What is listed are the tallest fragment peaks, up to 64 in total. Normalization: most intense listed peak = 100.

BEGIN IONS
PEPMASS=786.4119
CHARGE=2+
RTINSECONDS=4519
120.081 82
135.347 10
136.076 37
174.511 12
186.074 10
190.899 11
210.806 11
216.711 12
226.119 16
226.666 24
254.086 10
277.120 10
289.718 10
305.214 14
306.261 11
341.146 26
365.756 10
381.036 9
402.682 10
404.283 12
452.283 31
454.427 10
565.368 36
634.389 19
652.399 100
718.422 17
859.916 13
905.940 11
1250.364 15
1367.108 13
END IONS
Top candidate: [TMTpro]-FLSPQDTFEAL
How sure: very weak
Alternatives: none found
Precursor neutral mass: 1570.809 Da
Annotation:
  120.08 immonium F
  226.12 internal PQ
  277.12 internal FE
  305.21 intact tag
  341.15 internal PQD
  452.28 b1+
  565.37 b2+
  634.39 b3-H2O+
  652.40 b3+

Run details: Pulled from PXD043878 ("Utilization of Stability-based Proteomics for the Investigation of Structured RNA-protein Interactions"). Taxonomy: Homo sapiens. Conditions of this sample: strain: LNCaP; material: nuclear lysate. The digest was prepared with trypsin. Instrument used: Orbitrap Exploris 480. Fragmentation used: HCD.